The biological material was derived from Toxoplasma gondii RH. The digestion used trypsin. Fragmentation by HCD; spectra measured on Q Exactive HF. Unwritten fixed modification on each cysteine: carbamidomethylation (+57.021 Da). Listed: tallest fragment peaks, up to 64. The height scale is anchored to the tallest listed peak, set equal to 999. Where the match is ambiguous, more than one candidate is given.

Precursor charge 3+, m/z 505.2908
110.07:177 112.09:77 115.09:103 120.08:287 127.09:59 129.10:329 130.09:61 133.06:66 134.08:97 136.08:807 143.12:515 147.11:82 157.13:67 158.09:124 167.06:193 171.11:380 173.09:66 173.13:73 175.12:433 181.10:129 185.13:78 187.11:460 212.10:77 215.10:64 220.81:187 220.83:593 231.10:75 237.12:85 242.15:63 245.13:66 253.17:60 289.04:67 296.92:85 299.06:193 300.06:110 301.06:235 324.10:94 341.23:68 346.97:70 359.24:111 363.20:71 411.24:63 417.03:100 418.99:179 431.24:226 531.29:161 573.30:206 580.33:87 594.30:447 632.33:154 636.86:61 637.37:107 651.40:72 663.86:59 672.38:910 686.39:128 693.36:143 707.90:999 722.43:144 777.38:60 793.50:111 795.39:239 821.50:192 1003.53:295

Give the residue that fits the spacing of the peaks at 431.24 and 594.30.
Measured gap 163.06 versus residue mass 163.06: a match to tyrosine (Y).

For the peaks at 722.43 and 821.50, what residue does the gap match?
Peak-to-peak difference 99.07; matches valine (V), residue mass 99.07.

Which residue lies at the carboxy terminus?
Arginine [R].

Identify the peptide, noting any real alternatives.
  VAALRPNVVYGQAR - near certain, 99%

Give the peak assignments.
112.09: imm(R-NH3), 136.08: imm(Y), 143.12: a2, 157.13: internal AL-CO, 158.09: y1-NH3, 171.11: b2, 175.12: y1, 185.13: internal AL, 212.10: internal PN, 242.15: b3, 431.24: y4, 580.33: y10^2, 594.30: y5, 636.86: y11^2, 663.86: y12-NH3^2, 672.38: y12^2, 693.36: y6, 707.90: y13^2, 722.43: b7, 793.50: a8, 821.50: b8, 1003.53: y9

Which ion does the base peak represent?
m/z 707.90 corresponds to y13^2, i.e. the last 13 residues (AALRPNVVYGQAR), charge 2+.

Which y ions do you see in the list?
y1, y4, y5, y6, y9, y10, y11, y12 and y13.

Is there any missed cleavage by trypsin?
The peptide contains none.